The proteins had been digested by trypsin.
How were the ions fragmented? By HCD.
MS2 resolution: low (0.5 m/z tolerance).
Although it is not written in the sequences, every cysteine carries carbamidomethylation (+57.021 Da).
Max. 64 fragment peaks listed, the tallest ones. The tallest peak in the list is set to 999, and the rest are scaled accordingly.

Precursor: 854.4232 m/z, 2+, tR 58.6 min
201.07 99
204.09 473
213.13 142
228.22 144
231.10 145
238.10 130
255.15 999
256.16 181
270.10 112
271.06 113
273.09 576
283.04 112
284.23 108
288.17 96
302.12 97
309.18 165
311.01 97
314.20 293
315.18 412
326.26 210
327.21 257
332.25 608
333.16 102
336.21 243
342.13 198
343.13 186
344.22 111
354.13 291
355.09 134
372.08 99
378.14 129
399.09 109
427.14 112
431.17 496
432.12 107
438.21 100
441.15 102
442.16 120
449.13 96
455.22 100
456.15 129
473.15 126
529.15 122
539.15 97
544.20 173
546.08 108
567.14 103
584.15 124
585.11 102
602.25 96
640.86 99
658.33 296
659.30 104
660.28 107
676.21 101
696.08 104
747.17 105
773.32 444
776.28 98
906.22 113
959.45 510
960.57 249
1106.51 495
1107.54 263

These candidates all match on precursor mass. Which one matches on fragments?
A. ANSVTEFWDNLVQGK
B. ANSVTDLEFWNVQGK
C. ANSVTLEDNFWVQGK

A

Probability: 99%
Peak annotations: y2 at 204.09; y3 at 332.25; y4 at 431.17; y5 at 544.20; y6 at 658.33; y7 at 773.32; y8 at 959.45; y9 at 1106.51; b3 at 273.09; b4 at 372.08; b5 at 473.15; b6 at 602.25; y3-H2O at 314.20; b3-H2O at 255.15; b4-H2O at 354.13; b5-H2O at 455.22; b5-NH3 at 456.15; b6-H2O at 584.15; y4 isotope at 432.12; y6 isotope at 659.30; y8 isotope at 960.57; y9 isotope at 1107.54